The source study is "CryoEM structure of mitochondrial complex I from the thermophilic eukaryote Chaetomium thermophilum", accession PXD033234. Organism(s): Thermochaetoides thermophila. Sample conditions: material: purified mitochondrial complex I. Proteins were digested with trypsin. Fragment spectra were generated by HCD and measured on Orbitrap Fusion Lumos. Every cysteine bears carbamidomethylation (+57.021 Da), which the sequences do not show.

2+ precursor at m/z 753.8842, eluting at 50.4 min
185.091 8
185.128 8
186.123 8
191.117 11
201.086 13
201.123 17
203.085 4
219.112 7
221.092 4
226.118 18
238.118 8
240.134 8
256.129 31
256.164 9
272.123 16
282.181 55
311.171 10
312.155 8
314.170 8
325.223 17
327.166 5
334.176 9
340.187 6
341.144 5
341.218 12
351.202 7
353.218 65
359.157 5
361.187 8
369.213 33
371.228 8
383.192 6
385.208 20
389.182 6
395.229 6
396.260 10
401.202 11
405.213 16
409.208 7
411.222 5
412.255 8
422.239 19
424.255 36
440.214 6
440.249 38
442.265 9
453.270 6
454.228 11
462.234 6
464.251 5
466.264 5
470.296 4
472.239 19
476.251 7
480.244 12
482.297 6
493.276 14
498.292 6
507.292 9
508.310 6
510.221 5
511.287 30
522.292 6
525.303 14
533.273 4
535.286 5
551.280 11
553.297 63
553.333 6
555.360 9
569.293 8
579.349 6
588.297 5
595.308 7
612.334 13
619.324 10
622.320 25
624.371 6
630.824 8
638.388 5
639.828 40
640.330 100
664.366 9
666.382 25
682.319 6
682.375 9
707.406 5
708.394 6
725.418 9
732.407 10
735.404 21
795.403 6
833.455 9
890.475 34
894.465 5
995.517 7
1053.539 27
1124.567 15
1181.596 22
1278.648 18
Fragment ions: 619.32 y5 | 732.41 y6 +L | 833.46 y7 +T | 890.48 y8 +G | 1053.54 y9 +Y | 1124.57 y10 +A | 1181.60 y11 +G | 1278.65 y12 +P | 639.83 y12^2+ | 383.19 b4 | 454.23 b5 +A | 630.82 y12-H2O^2+ | 201.12 a2
Likeliest peptide: DIPGAYGTLAELMR, probability 0.99
PTMs: none | Monoisotopic mass: 1505.7548 Da | Precursor mass error: -0.6 ppm | Intensity explained: 17% | Cleavages seen: 8 of 13 | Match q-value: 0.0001 | Stretches of unproven order: D1-I2, A10-R14
Looks chimeric with: AFYETVWSFVEK (2+), giving 219.11 b2 | 522.29 y4 | 795.40 y6 | 894.47 y7 | 995.52 y8